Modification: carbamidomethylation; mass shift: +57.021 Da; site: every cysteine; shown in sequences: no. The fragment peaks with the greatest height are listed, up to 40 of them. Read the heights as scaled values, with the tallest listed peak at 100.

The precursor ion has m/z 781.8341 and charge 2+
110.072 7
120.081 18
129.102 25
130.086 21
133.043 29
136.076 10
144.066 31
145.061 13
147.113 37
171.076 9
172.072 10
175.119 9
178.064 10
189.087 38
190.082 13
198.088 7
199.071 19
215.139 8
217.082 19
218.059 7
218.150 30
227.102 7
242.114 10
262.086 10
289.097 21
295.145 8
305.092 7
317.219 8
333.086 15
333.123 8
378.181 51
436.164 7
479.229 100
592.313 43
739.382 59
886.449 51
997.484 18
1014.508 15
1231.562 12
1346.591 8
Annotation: {"y1+ +K": 147.113, "y2+ +A": 218.150, "y3+ +C": 378.181, "y4+ +T": 479.229, "y5+ +I": 592.313, "y6+ +F": 739.382, "y7+ +F": 886.449, "y8+ +Q": 1014.508, "y10+ +GC": 1231.562, "y11+ +N[Deamidated]": 1346.591, "b2+ +DT": 217.082, "y1-H2O+": 129.102, "y1-NH3+": 130.086, "y8-NH3+": 997.484, "b2-H2O+": 199.071, "a2+": 189.087, "internal-IT": 215.139, "internal-GC": 218.059, "internal-TC": 262.086, "internal-CQ": 289.097, "internal-FF": 295.145, "internal-N[Deamidated]GC": 333.086, "internal-TCA": 333.123, "internal-CQF": 436.164, "imm. F": 120.081, "imm. C(cam)": 133.043}
Peptide call: DTN[Deamidated]GCQFFITCAK
Probability: 0.99
Chemical formula: C66H99N17O23S2; Theoretical neutral mass: 1561.6541 Da; Precursor error: -0.3 ppm

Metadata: Species listed for the study: Spodoptera frugiperda and Trichoplusia ni. Sample details: strain: Sf21; material: cells; extract: tryptic peptides, high pH reversed-phase prefractionated; method: MaxQuant Andromeda peak list, HCD FTMS. The peptides come from proteins digested with trypsin. Charge deconvolution was applied to those fragments whose charge was readable.